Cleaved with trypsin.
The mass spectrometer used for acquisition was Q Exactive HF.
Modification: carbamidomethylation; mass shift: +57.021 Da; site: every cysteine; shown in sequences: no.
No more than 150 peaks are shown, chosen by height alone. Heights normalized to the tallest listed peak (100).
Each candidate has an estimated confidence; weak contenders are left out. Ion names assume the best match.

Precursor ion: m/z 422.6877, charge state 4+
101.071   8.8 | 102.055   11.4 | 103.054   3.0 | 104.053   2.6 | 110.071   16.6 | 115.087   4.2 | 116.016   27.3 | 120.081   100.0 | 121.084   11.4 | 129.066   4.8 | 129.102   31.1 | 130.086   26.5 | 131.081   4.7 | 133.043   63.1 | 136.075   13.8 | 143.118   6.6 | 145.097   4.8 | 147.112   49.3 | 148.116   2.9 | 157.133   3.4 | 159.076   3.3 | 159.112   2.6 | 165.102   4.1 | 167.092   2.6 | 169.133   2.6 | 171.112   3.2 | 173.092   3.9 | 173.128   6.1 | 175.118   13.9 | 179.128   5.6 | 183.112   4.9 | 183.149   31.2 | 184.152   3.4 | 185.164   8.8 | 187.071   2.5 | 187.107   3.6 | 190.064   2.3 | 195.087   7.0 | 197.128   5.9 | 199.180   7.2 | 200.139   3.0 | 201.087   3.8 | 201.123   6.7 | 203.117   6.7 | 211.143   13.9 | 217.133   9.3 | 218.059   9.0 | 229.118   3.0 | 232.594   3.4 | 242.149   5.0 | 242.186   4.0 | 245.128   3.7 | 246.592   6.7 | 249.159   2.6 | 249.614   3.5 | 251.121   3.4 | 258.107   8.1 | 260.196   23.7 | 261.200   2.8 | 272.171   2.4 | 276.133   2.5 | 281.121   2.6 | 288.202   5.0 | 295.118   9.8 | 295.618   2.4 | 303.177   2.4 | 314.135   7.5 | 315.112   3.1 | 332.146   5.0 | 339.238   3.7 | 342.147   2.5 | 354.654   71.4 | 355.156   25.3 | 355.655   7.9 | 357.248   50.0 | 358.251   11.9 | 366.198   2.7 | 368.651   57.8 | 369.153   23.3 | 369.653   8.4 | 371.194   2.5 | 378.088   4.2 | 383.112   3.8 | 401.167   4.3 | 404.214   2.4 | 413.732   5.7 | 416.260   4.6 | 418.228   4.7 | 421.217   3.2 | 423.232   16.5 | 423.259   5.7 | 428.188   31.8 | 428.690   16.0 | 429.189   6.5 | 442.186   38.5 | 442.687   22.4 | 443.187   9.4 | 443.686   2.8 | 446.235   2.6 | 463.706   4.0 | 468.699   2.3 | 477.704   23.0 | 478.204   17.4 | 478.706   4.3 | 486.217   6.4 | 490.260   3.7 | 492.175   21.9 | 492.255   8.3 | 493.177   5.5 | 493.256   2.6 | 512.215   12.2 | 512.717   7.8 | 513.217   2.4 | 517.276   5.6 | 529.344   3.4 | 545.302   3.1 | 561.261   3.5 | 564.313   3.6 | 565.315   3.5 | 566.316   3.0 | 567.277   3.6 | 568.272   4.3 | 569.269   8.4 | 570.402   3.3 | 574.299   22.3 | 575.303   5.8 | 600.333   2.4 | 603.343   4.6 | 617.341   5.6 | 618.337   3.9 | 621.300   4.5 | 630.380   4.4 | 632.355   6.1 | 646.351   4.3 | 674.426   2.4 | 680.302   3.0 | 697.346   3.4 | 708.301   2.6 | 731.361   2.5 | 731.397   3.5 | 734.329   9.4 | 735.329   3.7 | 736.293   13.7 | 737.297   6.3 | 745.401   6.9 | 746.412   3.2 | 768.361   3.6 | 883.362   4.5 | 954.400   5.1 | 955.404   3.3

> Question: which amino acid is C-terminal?
Lysine (K).

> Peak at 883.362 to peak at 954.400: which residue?
The gap is 71.038, which matches alanine (A), residue mass 71.037.

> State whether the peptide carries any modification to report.
None to report.

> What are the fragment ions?
147.112: y1 +K
260.196: y2 +L
357.248: y3 +P
179.128: y3^2
517.276: y4 +C
574.299: y5 +G
734.329: y6 +C
195.087: b2 +HG
332.146: b3 +H
492.175: b4 +C
246.592: b4^2
295.118: b5^2 +P
736.293: b6 +F
368.651: b6^2
883.362: b7 +F
442.186: b7^2
954.400: b8 +A
477.704: b8^2
129.102: y1-18
130.086: y1-17
242.186: y2-18
339.238: y3-18
314.135: b3-18
468.699: b8-18^2
167.092: a2
708.301: a6
183.149: PL-28 internal
190.064: CG-28 internal
211.143: PL internal
217.133: PF-28 internal
218.059: CG internal
245.128: PF internal
315.112: GCP internal
378.088: CGC internal
110.071: immonium H
120.081: immonium F
133.043: immonium C(cam)
121.084: immonium F iso1
148.116: y1 iso1
184.152: PL-28 internal iso1
261.200: y2 iso1
295.618: b5^2 iso1
358.251: y3 iso1
369.153: b6^2 iso1
369.653: b6^2 iso2
442.687: b7^2 iso1
443.187: b7^2 iso2
443.686: b7^2 iso3
478.204: b8^2 iso1
478.706: b8^2 iso2
493.177: b4 iso1
575.303: y5 iso1
735.329: y6 iso1
737.297: b6 iso1
955.404: b8 iso1

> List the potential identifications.
1) HGHCPFFACGCPLK, probability 99%

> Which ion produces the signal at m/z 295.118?
m/z 295.118 represents b5^2, namely the first 5 residues (HGHCP), charge 2+.